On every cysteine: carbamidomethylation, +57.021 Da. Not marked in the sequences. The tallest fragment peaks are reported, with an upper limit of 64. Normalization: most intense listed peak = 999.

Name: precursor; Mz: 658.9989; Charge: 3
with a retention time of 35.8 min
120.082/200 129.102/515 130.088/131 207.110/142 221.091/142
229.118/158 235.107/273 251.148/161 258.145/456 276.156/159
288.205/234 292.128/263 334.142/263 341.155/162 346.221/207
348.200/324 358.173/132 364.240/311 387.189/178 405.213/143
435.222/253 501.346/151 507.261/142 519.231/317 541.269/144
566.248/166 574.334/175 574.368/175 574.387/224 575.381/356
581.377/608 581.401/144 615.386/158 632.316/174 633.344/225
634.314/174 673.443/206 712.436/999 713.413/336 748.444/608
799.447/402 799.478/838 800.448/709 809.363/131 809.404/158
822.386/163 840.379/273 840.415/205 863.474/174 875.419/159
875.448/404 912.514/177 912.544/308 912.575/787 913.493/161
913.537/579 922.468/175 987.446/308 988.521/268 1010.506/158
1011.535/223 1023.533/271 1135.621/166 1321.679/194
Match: KYGASFGEFIDKLNEEK, high
PTMs: none | Chemical formula: C90H135N21O29 | Monoisotopic mass: 1973.9735 Da | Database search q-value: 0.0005 | Protein: ATP synthase peripheral stalk subunit b, mitochondrial (Atp5pb, Q9CQQ7) | Protein positions: 115-131 | Protein's organism: Mus musculus
Ion assignments: 129.10 [y1-H2O+] | 258.15 [y2-H2O+] | 875.45 [y7+] | 519.23 [y4+] | 987.45 [b9+] | 840.38 [b8+] | 988.52 [y8+] | 120.08 [immonium F] | 1321.68 [y11+] | 387.19 [y3-H2O+] | 632.32 [y5+] | 1135.62 [y9+] | 822.39 [b8-H2O+] | 276.16 [y2+] | 507.26 [b5+] | 130.09 [y1-NH3+]

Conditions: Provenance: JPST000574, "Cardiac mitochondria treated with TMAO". Species sampled: Mus musculus. Conditions of this sample: run type: fraction series; material: cardiac mitochondria; extract: SDS-PAGE in-gel tryptic digest. Protease used: trypsin. Measurements were performed with TripleTOF 5600 as the instrument.